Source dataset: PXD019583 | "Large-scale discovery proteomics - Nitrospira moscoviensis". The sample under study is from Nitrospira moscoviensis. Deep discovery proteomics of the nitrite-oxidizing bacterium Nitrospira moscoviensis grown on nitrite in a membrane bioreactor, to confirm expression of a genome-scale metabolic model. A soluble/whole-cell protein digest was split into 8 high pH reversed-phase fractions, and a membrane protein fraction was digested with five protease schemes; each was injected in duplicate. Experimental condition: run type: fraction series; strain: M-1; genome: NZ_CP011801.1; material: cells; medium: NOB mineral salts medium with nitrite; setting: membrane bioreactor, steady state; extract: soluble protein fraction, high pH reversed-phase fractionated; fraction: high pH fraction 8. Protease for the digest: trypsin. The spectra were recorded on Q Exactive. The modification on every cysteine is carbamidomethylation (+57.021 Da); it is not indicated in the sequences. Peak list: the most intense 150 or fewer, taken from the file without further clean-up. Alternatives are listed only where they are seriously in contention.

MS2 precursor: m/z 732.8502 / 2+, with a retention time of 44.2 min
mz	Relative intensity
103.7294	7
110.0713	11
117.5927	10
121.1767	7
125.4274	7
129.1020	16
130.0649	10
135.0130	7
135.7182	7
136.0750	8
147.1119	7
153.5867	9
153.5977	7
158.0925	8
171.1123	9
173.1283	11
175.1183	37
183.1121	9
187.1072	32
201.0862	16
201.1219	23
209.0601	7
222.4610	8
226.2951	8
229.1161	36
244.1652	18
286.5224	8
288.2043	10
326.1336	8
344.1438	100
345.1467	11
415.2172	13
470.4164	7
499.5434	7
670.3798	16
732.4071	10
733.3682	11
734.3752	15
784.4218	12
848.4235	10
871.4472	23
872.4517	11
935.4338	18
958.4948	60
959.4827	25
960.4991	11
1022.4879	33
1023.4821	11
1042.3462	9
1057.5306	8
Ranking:
1. LDDVSSNGM(ox)ELIR: confident
Mods: oxidation on M9 | Chemical formula: C59H101N17O24S | Monoisotopic mass: 1463.6926 Da | Precursor mass error: -4.6 ppm | Matched intensity: 46% | Bond coverage: 6 of 12 | Source protein: Probable transaldolase (tal, A0A0K2G788) | Species: Nitrospira moscoviensis | Neutral mass: 1463.686 Da | Order not shown by the fragments: L1-D2, N7-L11
Peak assignments:
- y1-NH3, 158.0925
- y1, 175.1183
- a2, 201.1219
- b2, 229.1161
- y2, 288.2043
- b3-H2O, 326.1336
- b3, 344.1438
- b3 13C, 345.1467
- y7-CH4SO, 784.4218
- y7, 848.4235
- y9-CH4SO, 958.4948
- y9, 1022.4879
- y9 13C, 1023.4821